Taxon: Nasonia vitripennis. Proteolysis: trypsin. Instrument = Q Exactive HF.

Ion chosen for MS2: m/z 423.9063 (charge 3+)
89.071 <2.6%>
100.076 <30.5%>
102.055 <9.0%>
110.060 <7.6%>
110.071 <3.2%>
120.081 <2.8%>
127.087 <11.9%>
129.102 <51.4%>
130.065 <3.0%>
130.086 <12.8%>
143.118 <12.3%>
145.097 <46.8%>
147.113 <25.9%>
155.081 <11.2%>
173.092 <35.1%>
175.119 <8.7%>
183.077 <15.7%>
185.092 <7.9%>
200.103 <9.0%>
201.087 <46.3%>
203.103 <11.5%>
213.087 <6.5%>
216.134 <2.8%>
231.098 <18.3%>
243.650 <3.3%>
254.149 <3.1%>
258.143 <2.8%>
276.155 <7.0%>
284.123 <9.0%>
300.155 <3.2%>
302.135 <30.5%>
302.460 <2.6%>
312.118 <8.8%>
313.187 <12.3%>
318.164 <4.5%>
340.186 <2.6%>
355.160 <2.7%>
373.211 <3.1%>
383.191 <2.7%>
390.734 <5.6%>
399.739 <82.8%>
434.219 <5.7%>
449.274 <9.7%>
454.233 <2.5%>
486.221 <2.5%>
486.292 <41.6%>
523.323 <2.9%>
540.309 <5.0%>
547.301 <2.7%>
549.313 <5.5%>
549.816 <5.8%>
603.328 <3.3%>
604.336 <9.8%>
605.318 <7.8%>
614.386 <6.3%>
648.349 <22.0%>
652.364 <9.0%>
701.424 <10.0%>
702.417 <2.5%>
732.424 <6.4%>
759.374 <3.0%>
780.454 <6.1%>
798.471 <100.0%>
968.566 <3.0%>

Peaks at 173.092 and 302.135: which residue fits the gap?
The peaks are 129.043 apart, matching glutamate (E) with residue mass 129.043.

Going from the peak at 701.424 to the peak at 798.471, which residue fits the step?
The gap is 97.047, which matches proline (P), residue mass 97.053.

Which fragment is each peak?
Imm-E (102.055), y1-H2O (129.102), y1-NH3 (130.086), a2 (145.097), y1 (147.113), b2-H2O (155.081), b2 (173.092), internal-EA-H2O (183.077), internal-PS (185.092), internal-EA (201.087), internal-TE-CO (203.103), internal-TE-H2O (213.087), internal-SK (216.134), internal-TE (231.098), y4^2 (243.650), y2-H2O (258.143), y2 (276.155), b3-H2O (284.123), internal-EAV (300.155), b3 (302.135), internal-PSK (313.187), internal-PIE (340.186), b4-H2O (355.160), y7-H2O^2 (390.734), y7^2 (399.739), y8^2 (449.274), b5-H2O (454.233), y4 (486.292), internal-PSKPI (523.323), y10-H2O^2 (540.309), y10^2 (549.313), y10^2 isotope (549.816), y5 (614.386), internal-PSKPIE (652.364), y6 (701.424), y7-H2O (780.454), y7 (798.471)

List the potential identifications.
ATEAVPSKPIEK
Match confidence: 0.99

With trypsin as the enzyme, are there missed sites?
Missed cleavages: none.

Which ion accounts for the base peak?
At m/z 798.471 the ion is y7, which denotes the last 7 residues (PSKPIEK), charge 1+.

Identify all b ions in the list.
b2 and b3.

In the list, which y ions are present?
y1, y2, y4, y5, y6, y7, y8 and y10.